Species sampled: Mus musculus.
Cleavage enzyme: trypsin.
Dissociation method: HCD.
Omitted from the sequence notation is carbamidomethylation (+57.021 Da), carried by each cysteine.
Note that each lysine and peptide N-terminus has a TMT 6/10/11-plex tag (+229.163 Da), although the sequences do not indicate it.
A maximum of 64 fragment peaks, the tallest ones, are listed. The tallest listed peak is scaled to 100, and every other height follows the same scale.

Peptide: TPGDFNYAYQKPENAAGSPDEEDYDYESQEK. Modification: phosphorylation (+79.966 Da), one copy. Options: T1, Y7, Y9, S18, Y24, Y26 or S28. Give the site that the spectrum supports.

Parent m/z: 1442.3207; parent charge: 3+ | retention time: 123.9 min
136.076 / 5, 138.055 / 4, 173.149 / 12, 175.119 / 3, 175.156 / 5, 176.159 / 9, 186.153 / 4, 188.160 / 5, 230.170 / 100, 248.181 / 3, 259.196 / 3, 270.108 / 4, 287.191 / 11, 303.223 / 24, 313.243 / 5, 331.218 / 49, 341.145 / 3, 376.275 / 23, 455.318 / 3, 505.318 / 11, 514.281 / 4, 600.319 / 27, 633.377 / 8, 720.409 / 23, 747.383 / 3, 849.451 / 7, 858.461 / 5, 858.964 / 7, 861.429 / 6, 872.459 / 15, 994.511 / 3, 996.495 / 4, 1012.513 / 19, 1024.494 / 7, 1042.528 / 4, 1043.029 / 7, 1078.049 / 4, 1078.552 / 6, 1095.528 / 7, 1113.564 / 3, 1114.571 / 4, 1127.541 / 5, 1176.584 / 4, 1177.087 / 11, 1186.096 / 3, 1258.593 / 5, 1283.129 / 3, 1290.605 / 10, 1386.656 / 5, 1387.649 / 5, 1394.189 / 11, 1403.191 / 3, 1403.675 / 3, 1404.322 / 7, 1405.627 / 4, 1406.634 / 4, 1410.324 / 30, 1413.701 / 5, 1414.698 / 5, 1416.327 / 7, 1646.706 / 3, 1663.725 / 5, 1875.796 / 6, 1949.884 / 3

When tested against y8 at 1290.605, y11 at 1663.725 and y13 at 1875.796, the placement at S18 holds and the placement at Y24 does not. y6 at 1012.513, y8 at 1290.605 and y13 at 1875.796: consistent with S18, not with Y26. A fit to b11++ at 872.459, b9 at 1258.593 and b10 at 1386.656 is obtained with S18 and not with Y9. Site: S18. Peptide: TPGDFNYAYQKPENAAGS[Phospho]PDEEDYDYESQEK.

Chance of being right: 99%
Peak identities: 376.275: y1, 505.318: y2, 633.377: y3, 720.409: y4, 849.451: y5, 1012.513: y6, 1127.541: y7, 1290.605: y8, 1405.627: y9, 1663.725: y11, 1875.796: y13, 331.218: b1, 600.319: b4, 747.383: b5, 861.429: b6, 1024.494: b7, 1095.528: b8, 1258.593: b9, 1386.656: b10, 872.459: b11++, 1042.528: b14++, 1078.049: b15++, 1113.564: b16++, 994.511: y6-H2O, 1176.584: b18-H3PO4++, 303.223: a1, 996.495: a7, 270.108: int PGD, 341.145: int PEN, 455.318: int KP, 136.076: Imm-Y, 230.170: tag ion, 1043.029: b14++ iso1, 1078.552: b15++ iso1, 1177.087: b18-H3PO4++ iso1, 1387.649: b10 iso1, 1406.634: y9 iso1